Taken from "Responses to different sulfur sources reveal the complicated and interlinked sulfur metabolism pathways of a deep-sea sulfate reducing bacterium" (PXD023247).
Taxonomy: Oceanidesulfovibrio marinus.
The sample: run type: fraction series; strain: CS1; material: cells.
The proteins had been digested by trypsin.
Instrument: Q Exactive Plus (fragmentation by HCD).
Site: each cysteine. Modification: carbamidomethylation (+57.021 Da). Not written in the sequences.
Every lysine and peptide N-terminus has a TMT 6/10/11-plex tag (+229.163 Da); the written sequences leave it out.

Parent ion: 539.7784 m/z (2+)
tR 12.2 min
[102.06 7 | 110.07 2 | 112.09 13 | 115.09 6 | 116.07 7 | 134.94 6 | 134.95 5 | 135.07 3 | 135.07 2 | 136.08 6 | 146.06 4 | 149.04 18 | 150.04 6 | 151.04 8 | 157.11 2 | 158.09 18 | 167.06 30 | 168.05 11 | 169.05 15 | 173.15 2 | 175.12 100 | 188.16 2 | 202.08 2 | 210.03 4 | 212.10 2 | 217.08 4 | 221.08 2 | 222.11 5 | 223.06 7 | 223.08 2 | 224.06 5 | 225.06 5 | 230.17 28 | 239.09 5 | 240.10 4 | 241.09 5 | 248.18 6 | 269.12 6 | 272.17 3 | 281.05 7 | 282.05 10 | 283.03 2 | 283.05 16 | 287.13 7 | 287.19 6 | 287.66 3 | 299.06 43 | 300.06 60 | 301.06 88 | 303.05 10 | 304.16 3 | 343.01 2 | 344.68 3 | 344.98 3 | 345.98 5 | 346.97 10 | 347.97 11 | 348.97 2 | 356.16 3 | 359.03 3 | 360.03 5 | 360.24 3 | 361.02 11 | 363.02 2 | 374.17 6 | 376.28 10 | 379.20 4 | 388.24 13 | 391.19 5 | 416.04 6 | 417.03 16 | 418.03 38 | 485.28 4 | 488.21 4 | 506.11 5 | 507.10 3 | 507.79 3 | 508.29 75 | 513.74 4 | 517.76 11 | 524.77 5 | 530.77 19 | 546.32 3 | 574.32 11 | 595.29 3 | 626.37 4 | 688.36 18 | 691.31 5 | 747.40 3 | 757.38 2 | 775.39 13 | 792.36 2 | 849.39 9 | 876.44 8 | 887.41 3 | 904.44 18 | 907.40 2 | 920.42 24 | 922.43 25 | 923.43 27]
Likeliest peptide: GTWNSER (confidence 99%)
Formula: C43[13C]4H72N13[15N]O15 | Error: +1.5 ppm | Bond coverage: 6 of 6 | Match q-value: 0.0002 | Observed mass: 1077.542 Da | Residues whose order the peaks leave open: none
Explained peaks: {"102.06": "immonium E", "112.09": "immonium R-NH3", "157.11": "y1-H2O", "158.09": "y1-NH3", "175.12": "y1", "230.17": "whole tag", "287.13": "y2-NH3", "287.19": "b1", "304.16": "y2", "360.24": "a2", "374.17": "y3-NH3", "388.24": "b2", "391.19": "y3", "488.21": "y4-NH3", "530.77": "prec-H2O 2+", "546.32": "a3", "574.32": "b3", "688.36": "b4", "691.31": "y5", "747.40": "a5", "757.38": "b5-H2O", "775.39": "b5", "792.36": "y6", "876.44": "a6", "887.41": "b6-NH3", "904.44": "b6"}